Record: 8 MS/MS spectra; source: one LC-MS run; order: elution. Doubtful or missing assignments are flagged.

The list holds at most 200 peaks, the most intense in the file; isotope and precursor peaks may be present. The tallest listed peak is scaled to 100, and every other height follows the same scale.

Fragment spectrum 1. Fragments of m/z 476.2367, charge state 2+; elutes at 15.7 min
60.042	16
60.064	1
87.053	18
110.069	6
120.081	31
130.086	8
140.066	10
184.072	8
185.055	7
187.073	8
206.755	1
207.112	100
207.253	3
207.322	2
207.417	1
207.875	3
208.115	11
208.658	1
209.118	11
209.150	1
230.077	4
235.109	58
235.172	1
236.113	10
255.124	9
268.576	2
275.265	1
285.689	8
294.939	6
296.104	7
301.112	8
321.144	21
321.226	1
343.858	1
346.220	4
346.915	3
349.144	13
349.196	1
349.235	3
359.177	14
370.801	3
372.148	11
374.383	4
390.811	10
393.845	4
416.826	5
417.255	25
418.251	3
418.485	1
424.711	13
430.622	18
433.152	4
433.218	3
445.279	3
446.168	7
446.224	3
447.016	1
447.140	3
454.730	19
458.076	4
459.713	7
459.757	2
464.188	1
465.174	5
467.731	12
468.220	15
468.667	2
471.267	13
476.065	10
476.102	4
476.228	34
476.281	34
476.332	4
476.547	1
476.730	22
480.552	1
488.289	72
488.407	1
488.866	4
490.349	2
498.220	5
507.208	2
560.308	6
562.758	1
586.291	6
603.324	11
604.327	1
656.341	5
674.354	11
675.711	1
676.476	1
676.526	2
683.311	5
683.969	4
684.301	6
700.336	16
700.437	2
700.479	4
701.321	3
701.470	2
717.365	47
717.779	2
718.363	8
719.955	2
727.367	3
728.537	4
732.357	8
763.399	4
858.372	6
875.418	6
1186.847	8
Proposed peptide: SFNDAAK(carb)R [0.90]
Matched intensity: 45%
Cleavages seen: 5 of 7
Peaks accounted for: 207.112 = a2, 488.289 = y4, 235.109 = b2, 717.365 = y6, 120.081 = imm(F), 417.255 = y3, 700.336 = y6-NH3, 471.267 = y4-NH3, 349.144 = b3, 467.731 = p-NH3 2+, 603.324 = y5, 236.113 = b2 isotope, 187.073 = int(DA), 301.112 = int(NDA), 718.363 = y6 isotope, 446.168 = b4-H2O, 586.291 = y5-NH3, 230.077 = int(ND), 346.220 = y2, 604.327 = y5 isotope

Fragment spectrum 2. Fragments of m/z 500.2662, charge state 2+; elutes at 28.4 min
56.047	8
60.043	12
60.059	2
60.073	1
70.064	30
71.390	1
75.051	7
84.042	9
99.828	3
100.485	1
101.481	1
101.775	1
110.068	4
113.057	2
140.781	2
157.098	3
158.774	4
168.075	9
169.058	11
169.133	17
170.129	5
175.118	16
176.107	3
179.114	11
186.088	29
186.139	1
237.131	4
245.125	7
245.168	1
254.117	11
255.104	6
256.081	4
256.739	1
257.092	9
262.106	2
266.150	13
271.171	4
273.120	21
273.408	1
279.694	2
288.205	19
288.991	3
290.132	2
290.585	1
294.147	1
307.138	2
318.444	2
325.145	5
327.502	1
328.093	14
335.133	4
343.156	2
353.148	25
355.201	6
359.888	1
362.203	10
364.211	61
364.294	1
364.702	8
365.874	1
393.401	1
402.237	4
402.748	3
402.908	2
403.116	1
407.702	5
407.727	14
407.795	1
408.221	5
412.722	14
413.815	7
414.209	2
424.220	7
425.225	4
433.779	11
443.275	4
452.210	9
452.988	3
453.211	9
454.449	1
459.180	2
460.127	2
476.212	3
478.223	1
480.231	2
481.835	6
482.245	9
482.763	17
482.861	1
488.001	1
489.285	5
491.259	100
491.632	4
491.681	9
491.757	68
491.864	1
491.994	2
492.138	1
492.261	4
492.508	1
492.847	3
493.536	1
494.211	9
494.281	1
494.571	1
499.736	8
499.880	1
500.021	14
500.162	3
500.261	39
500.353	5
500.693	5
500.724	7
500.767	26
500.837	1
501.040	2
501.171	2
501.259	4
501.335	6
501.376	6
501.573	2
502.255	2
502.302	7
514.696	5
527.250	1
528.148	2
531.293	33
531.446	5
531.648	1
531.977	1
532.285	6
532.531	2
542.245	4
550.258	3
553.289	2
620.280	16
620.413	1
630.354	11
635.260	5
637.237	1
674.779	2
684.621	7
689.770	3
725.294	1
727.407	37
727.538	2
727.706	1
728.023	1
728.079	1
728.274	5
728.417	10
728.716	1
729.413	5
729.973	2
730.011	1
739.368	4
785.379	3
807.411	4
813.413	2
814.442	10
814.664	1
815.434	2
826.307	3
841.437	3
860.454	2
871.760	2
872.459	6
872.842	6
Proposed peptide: QGSPVENLR [0.98]
Matched intensity: 46%
Cleavages seen: 6 of 8
Cleavage: one end was not made by the enzyme
Peaks accounted for: 491.259 = p-H2O 2+, 491.757 = p-H2O 2+ isotope, 364.211 = y6 2+, 727.407 = y6, 531.293 = y4, 70.064 = imm(P), 186.088 = b2, 353.148 = b4-NH3, 273.120 = b3, 288.205 = y2, 175.118 = y1, 407.727 = y7 2+, 266.150 = y4 2+, 630.354 = y5, 169.058 = b2-NH3, 814.442 = y7, 168.075 = b2-H2O, 452.210 = b5-NH3, 245.125 = a3, 255.104 = b3-H2O, 355.201 = y6-H2O 2+, 807.411 = b8-H2O

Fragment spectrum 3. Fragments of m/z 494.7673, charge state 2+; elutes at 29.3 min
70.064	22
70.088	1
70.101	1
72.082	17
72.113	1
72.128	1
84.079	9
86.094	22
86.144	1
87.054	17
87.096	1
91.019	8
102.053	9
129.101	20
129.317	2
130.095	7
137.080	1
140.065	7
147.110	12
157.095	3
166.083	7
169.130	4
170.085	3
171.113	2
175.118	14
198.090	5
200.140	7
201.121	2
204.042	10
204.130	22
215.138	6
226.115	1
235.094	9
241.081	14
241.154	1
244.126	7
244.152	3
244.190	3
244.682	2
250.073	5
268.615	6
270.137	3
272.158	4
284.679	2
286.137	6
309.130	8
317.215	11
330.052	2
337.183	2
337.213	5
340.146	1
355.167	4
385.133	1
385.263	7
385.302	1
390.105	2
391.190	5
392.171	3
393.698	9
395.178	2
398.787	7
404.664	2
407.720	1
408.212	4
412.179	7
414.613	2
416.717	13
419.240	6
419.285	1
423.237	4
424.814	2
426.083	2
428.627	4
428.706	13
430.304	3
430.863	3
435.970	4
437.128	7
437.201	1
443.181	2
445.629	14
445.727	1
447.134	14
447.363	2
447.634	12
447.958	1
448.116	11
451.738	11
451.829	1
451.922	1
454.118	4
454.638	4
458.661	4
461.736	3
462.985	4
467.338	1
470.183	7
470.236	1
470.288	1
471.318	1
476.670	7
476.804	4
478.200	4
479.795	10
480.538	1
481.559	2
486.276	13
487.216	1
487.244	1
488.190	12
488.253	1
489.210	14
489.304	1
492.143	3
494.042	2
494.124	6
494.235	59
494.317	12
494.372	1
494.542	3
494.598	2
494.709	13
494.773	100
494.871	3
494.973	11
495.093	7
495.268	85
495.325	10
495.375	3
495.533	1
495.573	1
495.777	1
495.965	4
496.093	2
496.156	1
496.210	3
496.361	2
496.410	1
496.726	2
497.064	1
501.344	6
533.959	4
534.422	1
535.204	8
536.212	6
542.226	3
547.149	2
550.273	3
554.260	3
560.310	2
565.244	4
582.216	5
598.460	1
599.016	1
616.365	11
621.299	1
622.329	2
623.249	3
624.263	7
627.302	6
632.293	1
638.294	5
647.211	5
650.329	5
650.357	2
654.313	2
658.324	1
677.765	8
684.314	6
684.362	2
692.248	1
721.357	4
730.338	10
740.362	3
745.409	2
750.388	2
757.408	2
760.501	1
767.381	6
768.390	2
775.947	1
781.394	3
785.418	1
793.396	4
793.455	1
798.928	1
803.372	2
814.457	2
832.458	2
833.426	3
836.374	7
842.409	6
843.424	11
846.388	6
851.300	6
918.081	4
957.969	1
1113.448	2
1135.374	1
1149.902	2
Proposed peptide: K(fo)SEDAILGK [0.50]; alternatively (fo)-KSEDAILGK [0.40]
The doubt is over which residue is modified.
Peaks accounted for for the leading candidate: 204.130 = y2, 86.094 = imm(L/I), 129.101 = a1, 416.717 = y8 2+, 488.190 = b4, 147.110 = y1, 317.215 = y3, 616.365 = y6, 102.053 = imm(E), 84.079 = imm(K-NH3), 244.126 = b2, 470.183 = b4-H2O, 767.381 = b7-H2O, 501.344 = y5, 842.409 = b8, 355.167 = b3-H2O, 408.212 = y8-NH3 2+, 430.304 = y4, 768.390 = b7-H2O isotope, 745.409 = y7, 654.313 = b6-H2O, 407.720 = y8-H2O 2+, 226.115 = b2-H2O, 87.096 = imm(L/I) isotope

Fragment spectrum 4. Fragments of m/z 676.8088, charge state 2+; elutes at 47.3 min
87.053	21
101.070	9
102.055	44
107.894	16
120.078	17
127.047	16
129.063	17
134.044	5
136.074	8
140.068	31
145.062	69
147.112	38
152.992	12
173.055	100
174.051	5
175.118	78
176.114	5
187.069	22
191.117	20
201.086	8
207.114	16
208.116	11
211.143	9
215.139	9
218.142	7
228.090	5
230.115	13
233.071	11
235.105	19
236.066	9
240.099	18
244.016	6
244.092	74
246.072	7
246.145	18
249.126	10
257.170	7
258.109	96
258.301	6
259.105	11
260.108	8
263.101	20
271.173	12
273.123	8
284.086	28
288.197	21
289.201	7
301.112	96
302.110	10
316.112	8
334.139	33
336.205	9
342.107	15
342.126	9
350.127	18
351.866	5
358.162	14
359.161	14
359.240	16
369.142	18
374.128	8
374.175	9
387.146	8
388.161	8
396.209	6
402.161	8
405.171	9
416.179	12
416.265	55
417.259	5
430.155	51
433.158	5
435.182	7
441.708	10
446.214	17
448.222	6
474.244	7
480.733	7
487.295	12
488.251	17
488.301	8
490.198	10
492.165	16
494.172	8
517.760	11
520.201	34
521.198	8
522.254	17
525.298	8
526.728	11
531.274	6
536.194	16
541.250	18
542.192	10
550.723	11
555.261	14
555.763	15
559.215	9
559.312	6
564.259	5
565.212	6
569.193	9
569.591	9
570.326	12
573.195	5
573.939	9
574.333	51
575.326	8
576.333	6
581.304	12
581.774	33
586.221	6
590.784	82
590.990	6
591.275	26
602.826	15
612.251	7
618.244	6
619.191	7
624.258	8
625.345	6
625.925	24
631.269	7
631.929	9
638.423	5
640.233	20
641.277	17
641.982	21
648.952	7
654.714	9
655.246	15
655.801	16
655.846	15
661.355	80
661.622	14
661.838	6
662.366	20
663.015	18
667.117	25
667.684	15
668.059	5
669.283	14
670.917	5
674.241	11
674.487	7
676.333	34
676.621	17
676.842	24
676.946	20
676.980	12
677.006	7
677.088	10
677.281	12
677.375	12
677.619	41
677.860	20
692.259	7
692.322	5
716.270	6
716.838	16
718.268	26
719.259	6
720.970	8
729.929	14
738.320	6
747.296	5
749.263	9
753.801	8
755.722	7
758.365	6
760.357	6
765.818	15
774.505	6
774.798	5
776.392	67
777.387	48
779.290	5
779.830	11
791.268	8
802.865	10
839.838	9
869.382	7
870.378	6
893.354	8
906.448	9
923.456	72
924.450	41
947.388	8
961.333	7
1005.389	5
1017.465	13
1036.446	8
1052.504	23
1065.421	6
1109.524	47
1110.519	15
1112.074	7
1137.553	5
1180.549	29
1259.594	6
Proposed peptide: (carb)-EAGEFDSSAGAIR [0.90]
Matched intensity: 44%
Cleavages seen: 12 of 12
Peaks accounted for: 173.055 = b1, 258.109 = int(AGE), 301.112 = b3, 590.784 = y12 2+, 661.355 = y7, 175.118 = y1, 244.092 = b2, 923.456 = y9, 145.062 = a1, 776.392 = y8, 416.265 = y4, 574.333 = y6, 430.155 = b4, 1109.524 = y11, 102.055 = imm(E), 334.139 = int(GEF), 581.774 = y12-H2O 2+, 1180.549 = y12, 1052.504 = y10, 187.069 = int(GE), 288.197 = y2, 263.101 = int(FD), 235.105 = int(FD-CO), 240.099 = int(AGE-H2O), 120.078 = imm(F), 359.240 = y3, 555.763 = y11 2+ isotope, 1110.519 = y11 isotope, 555.261 = y11 2+, 271.173 = y2-NH3, 487.295 = y5, 674.241 = b6-H2O, 559.215 = b5-H2O, 906.448 = y9-NH3, 273.123 = a3, 488.301 = y5 isotope, 402.161 = a4, 692.259 = b6, 289.201 = y2 isotope, 758.365 = y8-H2O, 1065.421 = b11, 779.290 = b7

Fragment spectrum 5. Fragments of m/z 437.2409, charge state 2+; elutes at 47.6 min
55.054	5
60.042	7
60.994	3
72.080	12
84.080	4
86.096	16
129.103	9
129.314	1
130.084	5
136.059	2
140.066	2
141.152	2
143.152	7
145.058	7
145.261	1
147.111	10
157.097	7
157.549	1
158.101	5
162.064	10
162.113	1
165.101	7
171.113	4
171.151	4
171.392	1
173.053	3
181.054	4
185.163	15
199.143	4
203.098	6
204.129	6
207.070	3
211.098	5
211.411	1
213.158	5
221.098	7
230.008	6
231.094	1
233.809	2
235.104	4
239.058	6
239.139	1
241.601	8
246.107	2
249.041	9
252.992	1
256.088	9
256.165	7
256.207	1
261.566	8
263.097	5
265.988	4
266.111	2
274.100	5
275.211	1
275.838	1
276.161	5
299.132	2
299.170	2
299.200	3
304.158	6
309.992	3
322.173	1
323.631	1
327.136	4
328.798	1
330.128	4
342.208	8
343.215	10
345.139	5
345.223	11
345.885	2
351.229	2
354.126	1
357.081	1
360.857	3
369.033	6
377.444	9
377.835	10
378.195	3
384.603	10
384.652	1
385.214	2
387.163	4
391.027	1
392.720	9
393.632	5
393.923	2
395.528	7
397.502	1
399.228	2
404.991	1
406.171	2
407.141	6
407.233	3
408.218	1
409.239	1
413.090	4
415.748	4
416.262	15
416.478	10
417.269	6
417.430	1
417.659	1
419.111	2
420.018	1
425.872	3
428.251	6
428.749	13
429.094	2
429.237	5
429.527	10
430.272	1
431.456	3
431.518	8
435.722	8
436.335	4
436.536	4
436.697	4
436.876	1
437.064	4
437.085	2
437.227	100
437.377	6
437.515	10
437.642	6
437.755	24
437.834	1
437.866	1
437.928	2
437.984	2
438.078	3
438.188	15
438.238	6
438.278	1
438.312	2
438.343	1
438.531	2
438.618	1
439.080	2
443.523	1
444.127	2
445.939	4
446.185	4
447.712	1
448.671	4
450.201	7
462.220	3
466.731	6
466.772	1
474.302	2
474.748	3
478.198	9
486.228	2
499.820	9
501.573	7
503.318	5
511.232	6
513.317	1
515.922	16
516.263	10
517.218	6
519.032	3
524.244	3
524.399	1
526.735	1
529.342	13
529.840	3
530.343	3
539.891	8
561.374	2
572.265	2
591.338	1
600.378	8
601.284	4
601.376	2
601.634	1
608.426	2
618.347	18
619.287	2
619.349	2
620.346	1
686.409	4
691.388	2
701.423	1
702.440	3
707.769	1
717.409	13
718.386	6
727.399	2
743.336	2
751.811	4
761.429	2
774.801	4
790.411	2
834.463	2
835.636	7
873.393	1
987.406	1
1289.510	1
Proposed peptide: (carb)-ETALALGR [0.85]
Matched intensity: 12%
Cleavages seen: 5 of 7
Peaks accounted for: 86.096 = imm(L/I), 416.262 = y4, 529.342 = y5, 345.223 = y3, 256.088 = b2-H2O, 342.208 = y7-H2O 2+, 600.378 = y6, 145.058 = a1, 417.269 = y4 isotope, 274.100 = b2, 345.139 = b3, 173.053 = b1, 530.343 = y5 isotope, 399.228 = y4-NH3, 601.376 = y6 isotope, 246.107 = a2, 701.423 = y7

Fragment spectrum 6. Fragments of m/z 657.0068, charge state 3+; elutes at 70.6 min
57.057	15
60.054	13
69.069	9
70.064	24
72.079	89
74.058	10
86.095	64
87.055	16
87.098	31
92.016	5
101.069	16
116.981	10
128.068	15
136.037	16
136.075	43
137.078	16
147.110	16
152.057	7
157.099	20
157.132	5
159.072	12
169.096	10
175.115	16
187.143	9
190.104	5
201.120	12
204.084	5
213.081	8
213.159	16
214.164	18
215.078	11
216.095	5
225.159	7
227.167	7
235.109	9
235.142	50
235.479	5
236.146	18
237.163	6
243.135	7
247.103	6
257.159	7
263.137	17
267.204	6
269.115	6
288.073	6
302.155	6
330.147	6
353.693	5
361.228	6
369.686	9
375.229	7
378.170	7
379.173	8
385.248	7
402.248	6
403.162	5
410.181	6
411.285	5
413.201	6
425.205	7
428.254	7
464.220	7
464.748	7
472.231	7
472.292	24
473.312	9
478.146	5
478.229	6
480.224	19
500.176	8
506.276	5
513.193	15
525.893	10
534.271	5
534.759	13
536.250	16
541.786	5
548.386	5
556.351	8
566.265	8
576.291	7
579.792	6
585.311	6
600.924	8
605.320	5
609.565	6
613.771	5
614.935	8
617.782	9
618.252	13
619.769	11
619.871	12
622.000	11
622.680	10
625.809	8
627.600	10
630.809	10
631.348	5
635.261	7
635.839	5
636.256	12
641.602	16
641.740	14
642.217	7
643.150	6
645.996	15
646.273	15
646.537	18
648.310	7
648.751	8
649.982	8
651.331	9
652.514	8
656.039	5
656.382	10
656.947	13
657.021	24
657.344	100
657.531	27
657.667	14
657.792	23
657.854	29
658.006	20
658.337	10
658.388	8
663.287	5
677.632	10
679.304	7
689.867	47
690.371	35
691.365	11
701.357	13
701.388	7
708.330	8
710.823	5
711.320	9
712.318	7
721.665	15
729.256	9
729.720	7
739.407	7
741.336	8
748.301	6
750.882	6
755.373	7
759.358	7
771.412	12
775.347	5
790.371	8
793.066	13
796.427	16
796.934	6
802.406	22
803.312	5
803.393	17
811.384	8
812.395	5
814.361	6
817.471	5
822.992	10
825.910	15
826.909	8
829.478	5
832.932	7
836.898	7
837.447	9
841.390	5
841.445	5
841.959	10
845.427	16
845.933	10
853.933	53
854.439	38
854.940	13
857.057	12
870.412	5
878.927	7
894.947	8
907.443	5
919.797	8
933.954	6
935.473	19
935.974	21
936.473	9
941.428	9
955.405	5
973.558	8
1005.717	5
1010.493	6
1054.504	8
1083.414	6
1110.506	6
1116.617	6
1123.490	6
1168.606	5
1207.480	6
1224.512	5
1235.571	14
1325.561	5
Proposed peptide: no reliable match

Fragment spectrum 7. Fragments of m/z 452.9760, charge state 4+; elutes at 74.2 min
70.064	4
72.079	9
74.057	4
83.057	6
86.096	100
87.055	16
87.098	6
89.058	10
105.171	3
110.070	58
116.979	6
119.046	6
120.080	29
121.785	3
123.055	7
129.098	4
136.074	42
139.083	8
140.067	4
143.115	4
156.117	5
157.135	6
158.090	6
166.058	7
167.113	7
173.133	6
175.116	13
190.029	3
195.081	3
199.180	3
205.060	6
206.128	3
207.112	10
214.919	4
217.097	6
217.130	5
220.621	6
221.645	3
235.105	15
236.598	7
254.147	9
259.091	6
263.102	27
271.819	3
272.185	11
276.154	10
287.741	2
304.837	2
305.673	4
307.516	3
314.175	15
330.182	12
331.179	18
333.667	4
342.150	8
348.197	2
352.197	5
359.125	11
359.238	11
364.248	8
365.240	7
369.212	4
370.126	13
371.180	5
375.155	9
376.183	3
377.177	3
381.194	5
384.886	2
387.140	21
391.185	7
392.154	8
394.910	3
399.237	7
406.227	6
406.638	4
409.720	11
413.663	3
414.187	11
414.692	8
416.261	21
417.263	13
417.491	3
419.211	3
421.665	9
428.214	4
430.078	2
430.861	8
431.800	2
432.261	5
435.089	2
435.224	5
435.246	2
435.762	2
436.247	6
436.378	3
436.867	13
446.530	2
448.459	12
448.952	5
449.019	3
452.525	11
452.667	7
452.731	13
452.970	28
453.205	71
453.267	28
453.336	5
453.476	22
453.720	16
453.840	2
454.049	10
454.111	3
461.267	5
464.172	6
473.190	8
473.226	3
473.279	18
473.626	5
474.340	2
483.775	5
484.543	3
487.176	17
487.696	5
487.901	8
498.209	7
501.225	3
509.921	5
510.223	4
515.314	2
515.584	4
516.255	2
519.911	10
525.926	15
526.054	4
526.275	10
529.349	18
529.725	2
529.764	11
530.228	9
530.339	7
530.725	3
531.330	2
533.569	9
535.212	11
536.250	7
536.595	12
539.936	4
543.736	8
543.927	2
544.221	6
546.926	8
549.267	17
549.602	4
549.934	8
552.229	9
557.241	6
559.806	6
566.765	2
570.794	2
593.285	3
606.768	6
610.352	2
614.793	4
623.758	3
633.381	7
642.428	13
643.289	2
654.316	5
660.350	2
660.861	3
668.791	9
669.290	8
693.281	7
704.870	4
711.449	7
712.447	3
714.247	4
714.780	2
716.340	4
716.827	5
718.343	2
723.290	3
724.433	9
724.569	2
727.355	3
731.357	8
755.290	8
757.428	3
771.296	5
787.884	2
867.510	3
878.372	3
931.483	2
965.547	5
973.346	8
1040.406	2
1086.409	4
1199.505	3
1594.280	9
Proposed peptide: YALSQDGAEIIHNALR with a potassium ion in place of a proton (+37.956 Da) (unlocalised) [0.40]
Peaks accounted for: 86.096 = imm(L/I), 110.070 = imm(H), 136.074 = imm(Y), 452.970 = p 4+, 473.279 = y4, 549.267 = y15 3+, 87.055 = imm(N), 235.105 = b2, 175.116 = y1, 448.459 = p-H2O 4+, 330.182 = b3-H2O, 359.238 = y3, 207.112 = a2, 668.791 = b12 2+, 731.357 = y13 2+, 487.901 = y13 3+, 973.346 = b9, 755.290 = b7-H2O, 549.934 = y15 3+ 2nd isotope, 669.290 = b12 2+ isotope, 158.090 = y1-NH3, 217.097 = b2-H2O, 716.827 = b13-H2O 2+, 435.224 = b4, 965.547 = y8, 549.602 = y15 3+ isotope, 614.793 = y11-H2O 2+, 305.673 = y5 2+, 1199.505 = b11, 787.884 = y14 2+

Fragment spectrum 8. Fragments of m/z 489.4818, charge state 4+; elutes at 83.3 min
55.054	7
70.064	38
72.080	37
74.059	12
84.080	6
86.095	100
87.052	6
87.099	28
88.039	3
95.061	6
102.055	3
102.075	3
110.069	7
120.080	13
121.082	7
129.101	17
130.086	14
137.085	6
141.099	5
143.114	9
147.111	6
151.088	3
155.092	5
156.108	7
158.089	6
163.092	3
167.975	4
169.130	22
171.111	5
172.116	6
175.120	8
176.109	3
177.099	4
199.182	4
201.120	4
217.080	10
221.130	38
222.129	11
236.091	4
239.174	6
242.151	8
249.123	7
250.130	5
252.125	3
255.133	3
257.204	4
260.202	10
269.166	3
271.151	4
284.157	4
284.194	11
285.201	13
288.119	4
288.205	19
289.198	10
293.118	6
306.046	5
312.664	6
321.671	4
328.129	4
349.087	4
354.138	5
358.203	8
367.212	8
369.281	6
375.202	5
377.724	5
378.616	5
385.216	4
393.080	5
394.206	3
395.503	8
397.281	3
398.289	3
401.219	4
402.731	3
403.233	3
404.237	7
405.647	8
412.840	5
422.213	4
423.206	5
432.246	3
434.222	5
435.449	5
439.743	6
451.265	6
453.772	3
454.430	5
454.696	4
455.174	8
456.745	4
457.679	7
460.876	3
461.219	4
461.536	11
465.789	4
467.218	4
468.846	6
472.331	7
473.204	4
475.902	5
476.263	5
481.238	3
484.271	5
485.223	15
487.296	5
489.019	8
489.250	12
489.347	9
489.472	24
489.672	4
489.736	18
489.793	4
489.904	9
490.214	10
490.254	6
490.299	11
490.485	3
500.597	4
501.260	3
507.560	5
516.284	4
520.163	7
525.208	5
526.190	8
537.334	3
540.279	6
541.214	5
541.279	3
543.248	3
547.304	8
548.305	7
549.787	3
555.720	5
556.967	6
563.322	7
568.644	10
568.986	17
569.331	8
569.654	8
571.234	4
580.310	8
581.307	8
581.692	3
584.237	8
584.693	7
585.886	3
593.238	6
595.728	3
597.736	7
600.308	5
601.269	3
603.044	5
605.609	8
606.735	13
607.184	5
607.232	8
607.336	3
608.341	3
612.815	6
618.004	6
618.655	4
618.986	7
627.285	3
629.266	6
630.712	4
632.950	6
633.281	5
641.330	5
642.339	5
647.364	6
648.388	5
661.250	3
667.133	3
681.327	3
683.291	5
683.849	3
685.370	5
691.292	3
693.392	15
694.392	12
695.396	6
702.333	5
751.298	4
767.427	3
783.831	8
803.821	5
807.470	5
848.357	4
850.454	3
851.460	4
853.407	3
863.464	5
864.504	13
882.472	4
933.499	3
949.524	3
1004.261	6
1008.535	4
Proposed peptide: not identified

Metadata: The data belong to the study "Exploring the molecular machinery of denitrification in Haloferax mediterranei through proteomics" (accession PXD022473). Organism of origin: Haloferax mediterranei ATCC 33500. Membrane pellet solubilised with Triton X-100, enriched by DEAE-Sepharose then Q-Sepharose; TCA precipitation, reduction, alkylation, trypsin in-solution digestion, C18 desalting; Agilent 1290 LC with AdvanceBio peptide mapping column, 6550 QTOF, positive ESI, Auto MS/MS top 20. Conditions of this sample: strain: R-4 (ATCC 33500); material: membrane fraction (detergent micelles); genotype: wild type; treatment: anaerobic with 50 mM nitrate (denitrifying); time: 6 days anaerobic incubation; medium: 20% salt water with 0.5% yeast extract; extract: Triton X-100 solubilised membrane proteins; method: reversed-phase peptide LC, positive ESI QTOF, Auto MS/MS. Digestion protease: trypsin. The method of fragmentation was CID.